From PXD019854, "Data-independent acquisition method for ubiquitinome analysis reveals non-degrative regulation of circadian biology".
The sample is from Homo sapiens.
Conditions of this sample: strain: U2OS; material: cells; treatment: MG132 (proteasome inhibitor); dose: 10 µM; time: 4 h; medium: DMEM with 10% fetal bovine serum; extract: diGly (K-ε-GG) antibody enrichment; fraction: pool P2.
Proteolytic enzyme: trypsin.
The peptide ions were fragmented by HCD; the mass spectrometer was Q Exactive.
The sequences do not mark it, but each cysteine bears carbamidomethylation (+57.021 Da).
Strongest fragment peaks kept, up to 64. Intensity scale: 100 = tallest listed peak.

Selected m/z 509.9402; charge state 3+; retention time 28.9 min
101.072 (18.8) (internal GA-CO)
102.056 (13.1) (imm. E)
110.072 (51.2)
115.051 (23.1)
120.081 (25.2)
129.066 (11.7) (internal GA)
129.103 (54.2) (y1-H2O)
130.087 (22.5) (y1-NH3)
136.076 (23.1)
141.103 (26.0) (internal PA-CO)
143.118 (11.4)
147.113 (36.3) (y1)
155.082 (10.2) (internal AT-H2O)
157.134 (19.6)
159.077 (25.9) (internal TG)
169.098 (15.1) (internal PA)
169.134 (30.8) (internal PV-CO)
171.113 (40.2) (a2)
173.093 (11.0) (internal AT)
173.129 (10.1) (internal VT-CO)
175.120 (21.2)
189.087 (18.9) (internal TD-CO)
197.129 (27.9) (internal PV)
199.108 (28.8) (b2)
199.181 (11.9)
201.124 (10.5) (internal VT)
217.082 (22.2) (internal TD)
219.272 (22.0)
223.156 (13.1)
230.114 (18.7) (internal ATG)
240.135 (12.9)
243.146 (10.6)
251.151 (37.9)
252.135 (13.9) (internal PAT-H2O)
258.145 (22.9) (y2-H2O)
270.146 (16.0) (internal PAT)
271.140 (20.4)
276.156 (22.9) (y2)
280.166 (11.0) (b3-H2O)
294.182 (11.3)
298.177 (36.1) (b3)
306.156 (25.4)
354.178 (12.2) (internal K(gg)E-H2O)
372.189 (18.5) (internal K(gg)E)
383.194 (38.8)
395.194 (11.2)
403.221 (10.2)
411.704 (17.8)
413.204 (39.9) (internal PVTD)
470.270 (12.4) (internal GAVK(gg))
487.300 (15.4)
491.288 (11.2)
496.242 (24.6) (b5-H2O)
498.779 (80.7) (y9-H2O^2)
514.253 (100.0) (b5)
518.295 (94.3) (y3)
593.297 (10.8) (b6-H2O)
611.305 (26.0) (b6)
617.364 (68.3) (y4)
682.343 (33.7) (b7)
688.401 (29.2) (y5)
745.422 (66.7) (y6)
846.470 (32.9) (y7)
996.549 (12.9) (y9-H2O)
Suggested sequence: TPVTDPATGAVK(gg)EK (confidence 0.99)
Mods: a diglycine remnant of ubiquitin on K12
Elemental formula: C65H110N18O24
Monoisotopic mass: 1526.7940 Da
Precursor mass error: +3.1 ppm
Matched intensity: 74%
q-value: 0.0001
Taxon: Homo sapiens
Neutral mass: 1526.799 Da